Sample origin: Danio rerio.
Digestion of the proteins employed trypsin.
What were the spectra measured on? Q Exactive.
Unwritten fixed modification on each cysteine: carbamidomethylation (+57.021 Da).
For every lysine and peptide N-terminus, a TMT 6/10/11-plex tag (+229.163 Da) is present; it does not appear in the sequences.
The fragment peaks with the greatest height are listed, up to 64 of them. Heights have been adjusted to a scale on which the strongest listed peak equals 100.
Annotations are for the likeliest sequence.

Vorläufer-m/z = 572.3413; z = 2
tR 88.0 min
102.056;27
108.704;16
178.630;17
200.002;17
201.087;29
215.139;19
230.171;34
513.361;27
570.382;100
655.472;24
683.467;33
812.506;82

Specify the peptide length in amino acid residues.
It has 9 residues.

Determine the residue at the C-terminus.
It is alanine (A).

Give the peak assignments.
| m/z | ion |
|---|---|
| 513.36 | b3 |
| 570.38 | b4 |
| 683.47 | b5 |
| 812.51 | b6 |
| 201.09 | y2-H2O |
| 655.47 | a5 |
| 102.06 | immonium E |
| 230.17 | intact tag |

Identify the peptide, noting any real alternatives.
LGLGLELEA
Estimated probability: 0.99
Other possibilities: nothing close

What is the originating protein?
Non-selective voltage-gated ion channel VDAC2-like isoform X1 (LOC141376901, A0AC58GZI6), residues 275 to 283 (other genes whose proteins hold it: 1).

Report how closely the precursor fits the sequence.
The calculated m/z equals 572.3448; accordingly, the error equals -6.1 ppm.

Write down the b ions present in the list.
b3, b4, b5 and b6.